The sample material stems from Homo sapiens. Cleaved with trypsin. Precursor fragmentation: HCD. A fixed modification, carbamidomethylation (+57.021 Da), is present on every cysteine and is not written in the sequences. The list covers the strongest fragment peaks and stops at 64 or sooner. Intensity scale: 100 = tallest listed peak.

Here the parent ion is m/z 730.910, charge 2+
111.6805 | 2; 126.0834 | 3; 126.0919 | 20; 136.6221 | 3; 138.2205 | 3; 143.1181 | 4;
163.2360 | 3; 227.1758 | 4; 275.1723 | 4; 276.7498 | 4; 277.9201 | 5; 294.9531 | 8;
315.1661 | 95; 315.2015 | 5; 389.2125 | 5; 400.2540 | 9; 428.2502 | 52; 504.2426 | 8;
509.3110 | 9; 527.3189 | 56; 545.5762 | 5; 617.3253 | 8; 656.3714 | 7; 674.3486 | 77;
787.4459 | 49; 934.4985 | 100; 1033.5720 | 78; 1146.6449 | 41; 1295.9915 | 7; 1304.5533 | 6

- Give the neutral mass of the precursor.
  Take the m/z, subtract 1.00728, multiply what remains by 2, and you get 1459.805 Da.

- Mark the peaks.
  275.1723: y3, 389.2125: y4, 504.2426: y5, 617.3253: y6, 674.3486: y7, 934.4985: y9, 1033.5720: y10, 1146.6449: y11, 315.1661: b3, 428.2502: b4, 527.3189: b5, 509.3110: b5-H2O, 656.3714: b6-H2O, 400.2540: a4

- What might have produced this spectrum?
  [+42.0106]-SGKLVFLGLDNAGK
Chance of being right: 99%

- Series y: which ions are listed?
  y3, y4, y5, y6, y7, y9, y10 and y11.

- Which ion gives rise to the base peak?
  m/z 934.4985 corresponds to y9, i.e. the last 9 residues (FLGLDNAGK), charge 1+.

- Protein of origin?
  Small COPII coat GTPase SAR1A (SAR1A, Q9NR31), residues 25 to 38.